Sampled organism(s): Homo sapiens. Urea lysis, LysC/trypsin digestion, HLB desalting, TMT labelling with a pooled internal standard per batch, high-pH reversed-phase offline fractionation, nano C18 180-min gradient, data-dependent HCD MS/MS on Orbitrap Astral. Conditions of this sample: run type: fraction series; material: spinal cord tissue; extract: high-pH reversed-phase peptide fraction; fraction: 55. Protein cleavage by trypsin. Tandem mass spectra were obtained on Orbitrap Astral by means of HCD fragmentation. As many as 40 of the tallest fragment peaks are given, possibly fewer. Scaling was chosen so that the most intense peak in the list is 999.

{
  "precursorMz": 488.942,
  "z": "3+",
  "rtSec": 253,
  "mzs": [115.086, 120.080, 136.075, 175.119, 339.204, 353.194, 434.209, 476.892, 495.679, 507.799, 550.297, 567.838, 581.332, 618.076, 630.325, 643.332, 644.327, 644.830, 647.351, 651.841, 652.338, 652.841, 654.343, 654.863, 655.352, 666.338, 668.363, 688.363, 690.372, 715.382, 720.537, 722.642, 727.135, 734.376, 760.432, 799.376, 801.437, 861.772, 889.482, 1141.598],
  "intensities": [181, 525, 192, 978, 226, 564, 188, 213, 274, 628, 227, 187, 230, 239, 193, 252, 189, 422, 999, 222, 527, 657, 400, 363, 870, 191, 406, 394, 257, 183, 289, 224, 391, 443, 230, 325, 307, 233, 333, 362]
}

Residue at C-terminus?
Arginine (R).

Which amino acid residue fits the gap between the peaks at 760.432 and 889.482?
Between the peaks lies a gap of 129.050, matching glutamate (E), for which the residue mass is 129.043.

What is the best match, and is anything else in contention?
* [TMTpro]-RDELPVFER	99%

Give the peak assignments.
y(1): 175.119
y(4): 550.297
y(5): 647.351
y(6): 760.432
y(7): 889.482
b(3)^2+: 353.194
b(6)^2+: 507.799
b(7)^2+: 581.332
y(3)-NH3: 434.209
y(5)-NH3: 630.325
b(3)-NH3: 688.363
b(4)-NH3: 801.437
Imm-F: 120.080

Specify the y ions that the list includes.
y1, y4, y5, y6 and y7.

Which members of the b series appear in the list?
b3, b6 and b7.

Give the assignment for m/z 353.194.
Ion: b(3)^2+. m/z: 353.194. Corresponds to the first 3 residues (RDE), charge 2+.